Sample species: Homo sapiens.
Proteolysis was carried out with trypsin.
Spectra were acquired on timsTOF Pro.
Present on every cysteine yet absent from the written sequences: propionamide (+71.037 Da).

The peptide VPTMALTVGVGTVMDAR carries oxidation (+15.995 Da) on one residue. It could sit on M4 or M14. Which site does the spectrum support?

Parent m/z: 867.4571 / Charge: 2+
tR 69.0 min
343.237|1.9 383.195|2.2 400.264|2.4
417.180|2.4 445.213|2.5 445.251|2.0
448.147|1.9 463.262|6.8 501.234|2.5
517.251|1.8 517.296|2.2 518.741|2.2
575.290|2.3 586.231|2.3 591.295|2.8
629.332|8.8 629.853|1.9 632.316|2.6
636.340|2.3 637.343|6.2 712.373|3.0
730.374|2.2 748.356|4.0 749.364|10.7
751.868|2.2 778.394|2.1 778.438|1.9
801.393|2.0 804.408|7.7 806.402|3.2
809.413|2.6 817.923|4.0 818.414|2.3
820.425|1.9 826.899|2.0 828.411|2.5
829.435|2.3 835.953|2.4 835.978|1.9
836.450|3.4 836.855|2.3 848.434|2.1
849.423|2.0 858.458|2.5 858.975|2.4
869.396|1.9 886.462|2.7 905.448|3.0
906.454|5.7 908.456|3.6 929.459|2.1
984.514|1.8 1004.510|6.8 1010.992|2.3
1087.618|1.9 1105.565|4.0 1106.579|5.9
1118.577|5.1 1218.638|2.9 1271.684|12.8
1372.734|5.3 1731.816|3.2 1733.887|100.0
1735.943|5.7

The observation of b6 at 629.332, y7 at 749.364 and y10 at 1004.510 is consistent with M4 and inconsistent with M14. It sits on M4: VPTM[Oxidation]ALTVGVGTVMDAR.

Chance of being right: 99%
Peak annotations: precursor 1733.887, y13-H2O 1271.684, y7 749.364, b6 629.332, y10 1004.510, y16++ 817.923, y11 1105.565, b7-H2O 712.373, y9 905.448, y12 1218.638, y5 591.295, b9 886.462, y16-NH3++ 809.413, precursor-H2O++ 858.458, b4 445.213, int PTM[Oxidation]A 417.180, b8 829.435, y13-H2O++ 636.340, b7 730.374, y8 848.434